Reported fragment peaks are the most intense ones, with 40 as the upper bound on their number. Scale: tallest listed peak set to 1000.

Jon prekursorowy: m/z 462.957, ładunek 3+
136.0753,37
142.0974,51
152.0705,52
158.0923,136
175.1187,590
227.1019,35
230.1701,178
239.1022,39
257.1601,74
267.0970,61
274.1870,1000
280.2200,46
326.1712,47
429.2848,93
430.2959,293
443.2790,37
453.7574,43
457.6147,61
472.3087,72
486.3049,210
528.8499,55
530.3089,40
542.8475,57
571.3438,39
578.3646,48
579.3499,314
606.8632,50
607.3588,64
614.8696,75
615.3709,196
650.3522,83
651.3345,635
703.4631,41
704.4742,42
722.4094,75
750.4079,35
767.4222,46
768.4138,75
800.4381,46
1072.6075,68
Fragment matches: 175.12: y1; 530.31: y4; 800.44: y7; 429.28: b4^2+; 486.30: b5^2+; 542.85: b6^2+; 158.09: y1-NH3; 230.17: cleaved tag
Rank 1: (tmt)-K(tmt)VGNNLQR
Reliability: 0.99
Mods: a TMT 6/10/11-plex tag on the N-terminus and a TMT 6/10/11-plex tag on K1; Elemental formula: C54[13C]8H109N17[15N]2O16; Calculated monoisotopic mass: 1385.8509 Da; Bond coverage: 5 of 7; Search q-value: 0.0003; Order not fixed by the main ion series: V2-N4

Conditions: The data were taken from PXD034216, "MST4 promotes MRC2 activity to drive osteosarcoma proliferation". Species sampled: Homo sapiens. The sample: strain: SaOS-2; material: osteosarcoma cells; tmt mix: MST4 overexpression and empty vector control, three replicates each. The protease used was trypsin. Spectra were acquired by HCD fragmentation; the instrument was Orbitrap Fusion.